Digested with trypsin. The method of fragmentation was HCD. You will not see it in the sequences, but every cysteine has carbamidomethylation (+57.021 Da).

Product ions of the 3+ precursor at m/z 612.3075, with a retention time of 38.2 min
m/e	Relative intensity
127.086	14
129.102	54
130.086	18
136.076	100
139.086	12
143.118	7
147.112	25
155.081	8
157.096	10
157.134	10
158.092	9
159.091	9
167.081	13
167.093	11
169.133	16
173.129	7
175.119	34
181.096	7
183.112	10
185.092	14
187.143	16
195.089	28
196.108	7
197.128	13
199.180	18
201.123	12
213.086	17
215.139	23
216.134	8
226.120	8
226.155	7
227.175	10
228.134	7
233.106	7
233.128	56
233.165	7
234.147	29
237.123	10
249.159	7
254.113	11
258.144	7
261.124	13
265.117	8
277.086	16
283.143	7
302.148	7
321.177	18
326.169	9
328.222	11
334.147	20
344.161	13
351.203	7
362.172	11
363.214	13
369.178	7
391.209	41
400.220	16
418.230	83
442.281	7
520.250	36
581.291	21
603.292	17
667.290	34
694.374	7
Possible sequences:
  HGPVEM[+15.9949]PYTLLYPSSK - 99%
Calculated mass: 1833.8971 Da | Precursor mass error: +1.9 ppm | Intensity explained: 80% | Cleavages seen: 10 of 15 | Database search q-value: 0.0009 | Order taken from the database: H1-G2, P3-V4, P7-L10
Ion assignments:
y1 147.112
y2 234.147
y3 321.177
y4 418.230
y5 581.291
y6 694.374
b2 195.089
b4 391.209
b4^2+ 196.108
b5 520.250
b6 667.290
b6^2+ 334.147
y1-18 129.102
y1-17 130.086
y2-18 216.134
y4-18 400.220
b6-64 603.292
a2 167.093
a4 363.214
int. GP-28 127.086
int. GP 155.081
int. PS-28 157.096
int. PS-18 167.081
int. PV-28 169.133
int. PS 185.092
int. TL-28 187.143
int. PV 197.128
int. LL-28 199.180
int. TL 215.139
int. LL 227.175
int. PY-28 233.128
int. YT-28 237.123
int. PY 261.124
int. YT 265.117
int. EM[+15.9949] 277.086
int. PVE 326.169
int. TLL 328.222
int. PYT-18 344.161
int. PYT 362.172
imm(Y) 136.076